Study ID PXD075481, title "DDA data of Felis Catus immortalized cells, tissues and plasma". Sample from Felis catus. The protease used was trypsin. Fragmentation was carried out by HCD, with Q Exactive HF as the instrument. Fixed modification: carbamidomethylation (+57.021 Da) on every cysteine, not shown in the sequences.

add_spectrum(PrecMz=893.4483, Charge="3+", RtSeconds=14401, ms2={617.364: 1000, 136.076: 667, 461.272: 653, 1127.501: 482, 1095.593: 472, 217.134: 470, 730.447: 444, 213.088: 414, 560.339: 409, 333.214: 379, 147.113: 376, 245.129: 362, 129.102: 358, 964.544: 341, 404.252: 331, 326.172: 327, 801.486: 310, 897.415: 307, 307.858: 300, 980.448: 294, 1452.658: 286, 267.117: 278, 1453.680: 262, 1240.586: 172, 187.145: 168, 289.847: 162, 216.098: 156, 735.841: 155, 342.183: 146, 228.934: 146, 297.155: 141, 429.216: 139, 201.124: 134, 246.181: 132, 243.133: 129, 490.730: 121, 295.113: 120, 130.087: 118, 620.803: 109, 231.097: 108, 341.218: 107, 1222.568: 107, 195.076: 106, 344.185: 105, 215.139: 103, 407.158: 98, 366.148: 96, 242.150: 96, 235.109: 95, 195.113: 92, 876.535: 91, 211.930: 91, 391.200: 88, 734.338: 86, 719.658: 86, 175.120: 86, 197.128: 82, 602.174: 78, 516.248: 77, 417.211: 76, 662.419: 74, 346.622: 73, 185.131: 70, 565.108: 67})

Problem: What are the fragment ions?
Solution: 147.113 is y1+ +K | 246.181 is y2+ +V | 333.214 is y3+ +S | 404.252 is y4+ +A | 461.272 is y5+ +G | 560.339 is y6+ +V | 617.364 is y7+ +G | 730.447 is y8+ +L | 801.486 is y9+ +A | 964.544 is y10+ +Y | 1095.593 is y11+ +M | 245.129 is b2+ +FP | 342.183 is b3+ +P | 897.415 is b8+ | 1127.501 is b10+ +TE | 1240.586 is b11+ +L | 129.102 is y1-H2O+ | 130.087 is y1-NH3+ | 980.448 is b9-H2O+ | 1222.568 is b11-H2O+ | 1452.658 is b13-H2O+ | 217.134 is a2+ | 187.145 is internal TI-CO | 195.113 is internal PP | 197.128 is internal TI-H2O | 213.088 is internal TE-H2O | 215.139 is internal TI | 216.098 is internal GAS | 231.097 is internal TE | 235.109 is internal FS | 242.150 is internal ALG | 243.133 is internal EL | 267.117 is internal MY-CO | 295.113 is internal MY | 326.172 is internal TEL-H2O | 341.218 is internal ALGV | 344.185 is internal TEL | 366.148 is internal MYA | 429.216 is internal PPFS | 516.248 is internal PPFSS | 136.076 is imm(Y)

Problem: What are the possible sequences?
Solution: FPPFSSAYTELETIMYALGVGASVK - 0.99

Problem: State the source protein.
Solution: Hydroxysteroid 17-beta dehydrogenase 4 (HSD17B4, A0ABI7YI61), residues 361 to 385.

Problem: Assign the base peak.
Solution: m/z 617.364 represents y7+, namely the last 7 residues (GVGASVK), charge 1+.

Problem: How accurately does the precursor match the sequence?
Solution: Calculated m/z 893.4523 implies an error of -4.4 ppm.